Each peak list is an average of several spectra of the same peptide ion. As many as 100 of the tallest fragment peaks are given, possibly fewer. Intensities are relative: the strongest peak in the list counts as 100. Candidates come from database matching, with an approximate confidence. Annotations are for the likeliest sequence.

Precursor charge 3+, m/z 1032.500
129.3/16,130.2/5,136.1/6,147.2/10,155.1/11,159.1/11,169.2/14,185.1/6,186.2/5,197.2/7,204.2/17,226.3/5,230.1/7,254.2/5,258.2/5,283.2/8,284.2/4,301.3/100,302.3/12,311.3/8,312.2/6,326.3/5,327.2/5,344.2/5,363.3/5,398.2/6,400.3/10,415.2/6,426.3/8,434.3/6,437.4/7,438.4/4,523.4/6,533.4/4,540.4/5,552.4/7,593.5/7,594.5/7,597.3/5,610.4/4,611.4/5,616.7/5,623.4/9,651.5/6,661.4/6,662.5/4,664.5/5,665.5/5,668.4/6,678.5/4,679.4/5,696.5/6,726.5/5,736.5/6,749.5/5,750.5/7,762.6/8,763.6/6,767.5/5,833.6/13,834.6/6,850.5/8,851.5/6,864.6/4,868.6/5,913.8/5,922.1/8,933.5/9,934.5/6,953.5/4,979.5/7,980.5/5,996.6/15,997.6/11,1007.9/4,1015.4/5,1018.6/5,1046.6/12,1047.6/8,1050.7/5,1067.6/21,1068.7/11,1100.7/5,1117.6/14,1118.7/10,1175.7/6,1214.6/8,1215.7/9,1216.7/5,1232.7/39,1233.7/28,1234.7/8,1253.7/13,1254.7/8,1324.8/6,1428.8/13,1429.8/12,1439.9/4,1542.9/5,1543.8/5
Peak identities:
| m/z | ion |
|---|---|
| 147.2 | y1 +K |
| 204.2 | y2 +G |
| 301.3 | y3 +P |
| 400.3 | y4 +V |
| 661.4 | y6 +NF |
| 762.6 | y7 +T |
| 833.6 | y8 +A |
| 996.6 | y9 +Y |
| 1067.6 | y10 +A |
| 1253.7 | y11 +W |
| 1324.8 | y12 +A |
| 1439.9 | y13 +N(+0.98) |
| 155.1 | b2 +GP |
| 254.2 | b3 +V |
| 610.4 | b6 +ENL |
| 933.5 | b9 +ADH |
| 1046.6 | b10 +L |
| 1117.6 | b11 +A |
| 1232.7 | b12 +D |
| 1428.8 | b14 +PV |
| 1542.9 | b15 +N |
| 922.1 | b18^2 +NN(+0.98)A |
| 129.3 | y1-18 |
| 283.2 | y3-18 |
| 979.5 | y9-17 |
| 1214.6 | b12-18 |
| 1215.7 | b12-17 |
| 226.3 | a3 |
| 136.1 | immonium Y |
| 159.1 | immonium W |
| 934.5 | b9 iso1 |
| 980.5 | y9-17 iso1 |
| 997.6 | y9 iso1 |
| 1047.6 | b10 iso1 |
| 1068.7 | y10 iso1 |
| 1118.7 | b11 iso1 |
| 1216.7 | b12-17 iso1 |
| 1233.7 | b12 iso1 |
| 1254.7 | y11 iso1 |
| 1429.8 | b14 iso1 |
| 1543.8 | b15 iso1 |
Peptide call: GPVENLADHLADPVNNN(+0.98)AWAYATNFVPGK
Match confidence: 0.50
Not ruled out: GPVENLADHLADPVN(+0.98)NNAWAYATNFVPGK [0.25]; GPVENLADHLADPVNN(+0.98)NAWAYATNFVPGK [0.20]
Same sequence; the site is what is uncertain.

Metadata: In terms of species, the sample is from Zea mays. Fragmentation mode: HCD. Fragment tolerance: 0.5 m/z.